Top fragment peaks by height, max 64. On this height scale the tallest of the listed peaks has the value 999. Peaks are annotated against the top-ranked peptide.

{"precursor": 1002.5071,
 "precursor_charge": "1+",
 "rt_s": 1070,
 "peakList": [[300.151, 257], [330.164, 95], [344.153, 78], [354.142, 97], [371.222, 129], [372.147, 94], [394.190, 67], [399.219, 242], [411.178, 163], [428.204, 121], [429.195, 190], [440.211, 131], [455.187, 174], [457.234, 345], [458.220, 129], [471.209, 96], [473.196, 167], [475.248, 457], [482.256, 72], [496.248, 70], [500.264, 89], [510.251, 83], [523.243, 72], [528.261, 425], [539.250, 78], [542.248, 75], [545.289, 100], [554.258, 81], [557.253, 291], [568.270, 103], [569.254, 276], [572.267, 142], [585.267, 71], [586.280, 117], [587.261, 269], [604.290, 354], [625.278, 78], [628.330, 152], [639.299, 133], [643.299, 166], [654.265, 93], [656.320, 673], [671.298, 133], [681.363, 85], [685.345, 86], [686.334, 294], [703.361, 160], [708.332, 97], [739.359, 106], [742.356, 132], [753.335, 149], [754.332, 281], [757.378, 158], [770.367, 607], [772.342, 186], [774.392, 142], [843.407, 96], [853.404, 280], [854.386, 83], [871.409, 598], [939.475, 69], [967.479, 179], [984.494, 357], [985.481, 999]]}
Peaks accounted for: 475.248 -> y4, 604.290 -> y5, 703.361 -> y6, 774.392 -> y7, 300.151 -> b3, 399.219 -> b4, 528.261 -> b5, 656.320 -> b6, 770.367 -> b7, 871.409 -> b8, 457.234 -> y4-18, 458.220 -> y4-17, 586.280 -> y5-18, 587.261 -> y5-17, 685.345 -> y6-18, 686.334 -> y6-17, 757.378 -> y7-17, 510.251 -> b5-18, 639.299 -> b6-17, 753.335 -> b7-17, 853.404 -> b8-18, 854.386 -> b8-17, 371.222 -> a4, 500.264 -> a5, 628.330 -> a6, 843.407 -> a8, 984.494 -> prec-18, 985.481 -> prec-17, 344.153 -> int. QNT, 354.142 -> int. EQN-18, 372.147 -> int. EQN, 428.204 -> int. AVEQ, 429.195 -> int. EAVE, 471.209 -> int. VEQN, 473.196 -> int. EQNT
Leading candidate: VEAVEQNTL [confident]
Mods: none
Formula: C42H71N11O17
Mass error: -3.1 ppm
Bond coverage: 7 of 8
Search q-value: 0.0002
Taxon: Homo sapiens
Precursor neutral mass: 1001.500 Da
Residues the ladder does not order: V1-E2

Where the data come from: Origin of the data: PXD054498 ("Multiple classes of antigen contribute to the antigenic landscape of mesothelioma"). Sample organism: Homo sapiens. Experimental condition: material: pleural effusion cells; clinical group: epithelioid malignant pleural mesothelioma; extract: HLA class I peptides (W6/32 immunoprecipitation). These are peptides measured without any protease digest. The instrument in this experiment was Bruker Daltonics timsTOF series.